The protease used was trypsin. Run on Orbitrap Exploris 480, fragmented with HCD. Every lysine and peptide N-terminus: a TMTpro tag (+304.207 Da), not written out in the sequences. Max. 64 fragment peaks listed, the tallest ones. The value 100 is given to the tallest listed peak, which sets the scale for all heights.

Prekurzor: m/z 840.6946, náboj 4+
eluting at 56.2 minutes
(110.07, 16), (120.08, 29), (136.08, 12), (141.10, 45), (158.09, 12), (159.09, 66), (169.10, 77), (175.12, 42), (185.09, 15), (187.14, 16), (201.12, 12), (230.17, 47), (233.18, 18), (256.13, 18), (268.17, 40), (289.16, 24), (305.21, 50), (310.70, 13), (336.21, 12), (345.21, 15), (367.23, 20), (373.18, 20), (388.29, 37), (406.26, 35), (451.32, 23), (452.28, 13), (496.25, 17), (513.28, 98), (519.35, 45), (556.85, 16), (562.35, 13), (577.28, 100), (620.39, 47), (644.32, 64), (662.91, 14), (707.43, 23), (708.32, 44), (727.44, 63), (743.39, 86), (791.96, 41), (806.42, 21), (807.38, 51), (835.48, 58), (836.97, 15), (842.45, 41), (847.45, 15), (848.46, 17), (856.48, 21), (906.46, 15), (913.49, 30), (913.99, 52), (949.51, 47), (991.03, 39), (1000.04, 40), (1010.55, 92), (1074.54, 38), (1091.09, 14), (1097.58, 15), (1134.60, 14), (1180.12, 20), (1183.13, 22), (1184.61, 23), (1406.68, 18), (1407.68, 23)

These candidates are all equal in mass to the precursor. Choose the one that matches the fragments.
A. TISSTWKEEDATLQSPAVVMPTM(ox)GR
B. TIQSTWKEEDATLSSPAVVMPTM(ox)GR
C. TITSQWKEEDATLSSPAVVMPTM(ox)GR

C (TITSQWKEEDATLSSPAVVMPTM(ox)GR). Series b and y, matched ions: 8 for A, 15 for B and 17 for C.

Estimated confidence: near certain, 98%
Annotation: 141.10 int. PA-CO | 158.09 y1-NH3 | 159.09 imm. W | 169.10 int. PA | 175.12 y1 | 185.09 int. SP | 201.12 int. LS | 256.13 int. SPA | 268.17 int. PAV | 305.21 cleaved tag | 367.23 int. PAVV | 406.26 b1 | 513.28 y5-CH4SO | 519.35 b2 | 562.35 int. KE | 577.28 y5 | 620.39 b3 | 644.32 y6-CH4SO | 707.43 b4 | 708.32 y6 | 727.44 b7²⁺ | 743.39 y7-CH4SO | 791.96 b8²⁺ | 806.42 int. KEED | 807.38 y7 | 835.48 b5 | 842.45 y8-CH4SO | 856.48 b9²⁺ | 906.46 y8 | 913.49 y9-CH4SO | 913.99 b10²⁺ | 949.51 b11²⁺ | 991.03 b12-H2O²⁺ | 1000.04 b12²⁺ | 1010.55 y10-CH4SO | 1074.54 y10 | 1091.09 b14-H2O²⁺ | 1097.58 y11-CH4SO | 1134.60 b15-H2O²⁺ | 1183.13 b16-H2O²⁺ | 1184.61 y12-CH4SO